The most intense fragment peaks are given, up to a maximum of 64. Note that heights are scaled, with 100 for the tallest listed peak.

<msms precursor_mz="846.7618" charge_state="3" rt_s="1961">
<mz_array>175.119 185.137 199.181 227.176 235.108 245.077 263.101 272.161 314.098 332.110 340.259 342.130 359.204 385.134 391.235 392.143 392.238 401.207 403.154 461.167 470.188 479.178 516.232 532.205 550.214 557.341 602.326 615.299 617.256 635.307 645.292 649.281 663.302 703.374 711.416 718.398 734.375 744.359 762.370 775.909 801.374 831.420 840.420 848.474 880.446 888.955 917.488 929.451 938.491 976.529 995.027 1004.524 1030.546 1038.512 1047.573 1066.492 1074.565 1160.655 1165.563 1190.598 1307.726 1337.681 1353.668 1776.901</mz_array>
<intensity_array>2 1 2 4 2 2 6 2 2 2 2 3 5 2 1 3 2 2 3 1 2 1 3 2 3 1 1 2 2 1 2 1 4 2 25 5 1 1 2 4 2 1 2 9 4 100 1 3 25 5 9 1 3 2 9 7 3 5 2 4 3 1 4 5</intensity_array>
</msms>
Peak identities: [(175.119, "y1"), (557.341, "y5"), (711.416, "y7"), (848.474, "y8"), (976.529, "y9"), (1047.573, "y10"), (1160.655, "y11"), (1307.726, "y12"), (718.398, "y13^2"), (775.909, "y14^2"), (840.420, "y15^2"), (1776.901, "y16"), (888.955, "y16^2"), (938.491, "y17^2"), (995.027, "y18^2"), (1030.546, "y19^2"), (263.101, "b2"), (392.143, "b3"), (479.178, "b4"), (550.214, "b5"), (663.302, "b6"), (762.370, "b7"), (831.420, "y15-H2O^2"), (880.446, "y16-NH3^2"), (461.167, "b4-H2O"), (532.205, "b5-H2O"), (645.292, "b6-H2O"), (744.359, "b7-H2O"), (235.108, "a2"), (635.307, "a6"), (734.375, "a7"), (245.077, "int. DE"), (272.161, "int. SAL"), (314.098, "int. DES-H2O"), (332.110, "int. DES"), (342.130, "int. PED"), (470.188, "int. PEDQ"), (617.256, "int. PEDQF")]
Likeliest peptide: FDESALVPEDQFLAQHPGPATIR, probability 0.99
Mods: none
Chemical formula: C114H172N30O36
Calculated mass: 2537.2551 Da
Precursor error: +3.4 ppm
Intensity explained: 80%
Observed mass: 2537.264 Da
Residues whose order the peaks leave open: F1-D2, P17-G18, P19-I22

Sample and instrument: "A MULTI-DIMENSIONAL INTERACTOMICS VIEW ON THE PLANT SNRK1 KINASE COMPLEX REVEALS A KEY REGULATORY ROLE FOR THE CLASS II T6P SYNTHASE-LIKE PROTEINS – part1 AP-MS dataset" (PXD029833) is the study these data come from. Species sampled: Arabidopsis thaliana. The digesting enzyme was trypsin.